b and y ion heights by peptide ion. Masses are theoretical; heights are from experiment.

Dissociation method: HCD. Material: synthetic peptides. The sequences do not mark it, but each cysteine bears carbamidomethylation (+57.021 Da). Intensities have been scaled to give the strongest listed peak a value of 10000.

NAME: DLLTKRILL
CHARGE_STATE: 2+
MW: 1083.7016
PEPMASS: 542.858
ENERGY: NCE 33
132.102 [1700] = y1; 229.118 [5400] = b2; 245.186 [1000] = y2; 342.202 [800] = b3; 364.227 [500] = b6++; 372.261 [1300] = y6++;
420.769 [500] = b7++; 428.803 [4800] = y7++; 443.250 [500] = b4; 477.311 [500] = b8++; 485.345 [1801] = y8++; 514.371 [1100] = y4;
642.466 [3101] = y5; 727.446 [700] = b6; 743.514 [10000] = y6; 840.530 [400] = b7; 856.598 [5801] = y7
END

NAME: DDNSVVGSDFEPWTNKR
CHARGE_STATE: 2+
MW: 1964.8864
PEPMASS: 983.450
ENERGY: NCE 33
175.119 [1200] = y1; 231.061 [1100] = b2; 303.214 [400] = y2; 345.104 [1801] = b3; 417.257 [800] = y3; 432.136 [5098] = b4;
518.305 [1200] = y4; 531.205 [1700] = b5; 630.273 [500] = b6; 640.307 [200] = y10++; 668.818 [900] = y11++; 704.384 [400] = y5;
718.352 [1300] = y12++; 767.886 [400] = y13++; 801.437 [10000] = y6; 811.402 [300] = y14++; 868.424 [500] = y15++; 925.937 [200] = y16++;
930.479 [1600] = y7; 1077.548 [3701] = y8; 1192.575 [1600] = y9; 1279.607 [1899] = y10; 1336.628 [10000] = y11; 1435.696 [6299] = y12;
1534.765 [500] = y13
END

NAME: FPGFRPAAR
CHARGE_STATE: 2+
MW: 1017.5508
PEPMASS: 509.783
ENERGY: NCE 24
175.119 [10000] = y1; 245.128 [1600] = b2; 359.211 [800] = y6++; 387.722 [3000] = y7++; 414.246 [4299] = y4; 436.248 [3899] = y8++;
605.319 [2400] = b5; 774.437 [800] = y7; 844.446 [9502] = b8
END

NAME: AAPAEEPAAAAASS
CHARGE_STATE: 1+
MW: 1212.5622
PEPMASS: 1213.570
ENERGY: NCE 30
240.134 [2700] = b3; 311.171 [4099] = b4; 569.257 [3601] = b6; 645.320 [10000] = y8; 666.309 [5200] = b7; 737.346 [8501] = b8;
808.384 [6802] = b9; 879.421 [7402] = b10; 950.458 [2800] = b11; 1071.495 [5298] = y12
END

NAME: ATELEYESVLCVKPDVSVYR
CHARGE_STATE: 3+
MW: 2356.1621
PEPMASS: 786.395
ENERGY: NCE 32
173.092 [2700] = b2; 175.119 [1200] = y1; 302.135 [3000] = b3; 338.182 [300] = y2; 415.219 [1000] = b4; 418.219 [300] = y7++;
482.267 [700] = y8++; 524.283 [1000] = y4; 544.261 [700] = b5; 611.816 [1600] = y10++; 623.351 [2900] = y5; 668.358 [2300] = y11++;
717.892 [1200] = y12++; 738.378 [300] = y6; 761.408 [4299] = y13++; 825.930 [3999] = y14++; 835.431 [10000] = y7; 907.461 [6201] = y15++;
963.526 [5801] = y8; 971.983 [3999] = y16++; 1028.525 [2500] = y17++; 1062.594 [2200] = y9; 1093.046 [900] = y18++; 1222.625 [3601] = y10;
1335.709 [2800] = y11; 1434.777 [800] = y12; 1521.809 [600] = y13
END

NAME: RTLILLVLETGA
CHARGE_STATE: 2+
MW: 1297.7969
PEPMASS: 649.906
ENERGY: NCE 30
147.076 [2100] = y2; 248.124 [4399] = y3; 355.750 [400] = b6++; 377.167 [600] = y4; 405.284 [2300] = b7++; 461.826 [1100] = b8++;
484.324 [400] = b4; 490.251 [800] = y5; 526.347 [300] = b9++; 576.871 [600] = b10++; 589.319 [300] = y6; 597.408 [1100] = b5;
710.492 [3899] = b6; 809.561 [10000] = b7; 922.645 [5000] = b8; 1051.687 [5698] = b9; 1152.735 [700] = b10
END

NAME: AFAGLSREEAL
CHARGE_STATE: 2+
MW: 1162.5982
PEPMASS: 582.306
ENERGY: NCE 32
219.113 [5000] = b2; 290.150 [800] = b3; 347.171 [1000] = b4; 460.255 [100] = b5; 617.325 [1700] = y5; 704.357 [8799] = y6;
817.441 [2000] = y7; 874.463 [7900] = y8; 945.500 [10000] = y9
END

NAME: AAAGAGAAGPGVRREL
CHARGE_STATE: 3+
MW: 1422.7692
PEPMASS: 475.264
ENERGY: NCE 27
143.081 [4500] = b2; 214.119 [900] = b3; 271.140 [1000] = b4; 342.177 [400] = b5; 399.199 [100] = b6; 442.259 [700] = y8++;
477.778 [1600] = y9++; 513.296 [1300] = y10++; 541.807 [7900] = y11++; 577.325 [3101] = y12++; 605.836 [9399] = y13++; 641.355 [10000] = y14++;
676.873 [700] = y15++
END

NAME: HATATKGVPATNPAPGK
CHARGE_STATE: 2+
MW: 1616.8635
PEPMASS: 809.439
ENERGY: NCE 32
147.113 [300] = y1; 204.134 [600] = y2; 209.103 [3601] = b2; 301.187 [10000] = y3; 310.151 [1000] = b3; 372.224 [300] = y4;
381.188 [800] = b4; 469.277 [2200] = y5; 482.236 [700] = b5; 575.304 [900] = b12++; 583.320 [500] = y6; 610.331 [1300] = b6;
623.831 [600] = b13++; 659.349 [1600] = b14++; 667.352 [600] = b7; 684.367 [300] = y7; 705.391 [800] = y15++; 736.386 [200] = b16++;
740.910 [200] = y16++; 766.421 [3501] = b8; 852.457 [4199] = y9; 934.510 [500] = b10; 1008.547 [2200] = y11; 1136.642 [300] = y12;
1149.601 [1400] = b12; 1237.690 [500] = y13; 1308.727 [500] = y14; 1317.691 [2800] = b14; 1409.775 [800] = y15
END